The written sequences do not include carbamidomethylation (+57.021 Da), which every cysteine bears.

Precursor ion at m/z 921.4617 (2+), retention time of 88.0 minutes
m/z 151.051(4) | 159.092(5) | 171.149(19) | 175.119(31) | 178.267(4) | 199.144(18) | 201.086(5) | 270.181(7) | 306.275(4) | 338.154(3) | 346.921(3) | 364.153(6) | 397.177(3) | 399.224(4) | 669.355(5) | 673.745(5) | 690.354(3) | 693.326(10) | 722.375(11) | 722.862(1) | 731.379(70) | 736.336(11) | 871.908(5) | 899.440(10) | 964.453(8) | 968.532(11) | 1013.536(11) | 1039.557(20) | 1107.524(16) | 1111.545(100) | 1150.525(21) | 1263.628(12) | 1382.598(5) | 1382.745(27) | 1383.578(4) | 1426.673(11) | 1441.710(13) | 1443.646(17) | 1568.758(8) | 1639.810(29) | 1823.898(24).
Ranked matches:
1. VVAEYIWIDGTGQNVR + a sodium ion in place of a proton (+21.982 Da) (site open), probability 40%
What each peak is:
* 159.09 = imm. W
* 171.15 = a2
* 175.12 = y1
* 199.14 = b2
* 201.09 = AE internal
* 270.18 = b3
* 364.15 = AEY internal
* 399.22 = b4
* 731.38 = y7
* 964.45 = y9-NH3
* 1111.55 = b9
* 1150.53 = y10-NH3
* 1426.67 = y12-NH3

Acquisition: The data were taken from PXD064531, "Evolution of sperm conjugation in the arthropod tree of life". Recorded for this sample: organism: Cuerna striata; material: spermatostyles (pooled from several males); extract: SDS-PAGE gel slice, in-gel tryptic digest; fraction: gel slice 3. Proteins were digested with trypsin. Instrument for these spectra: Orbitrap Fusion Lumos.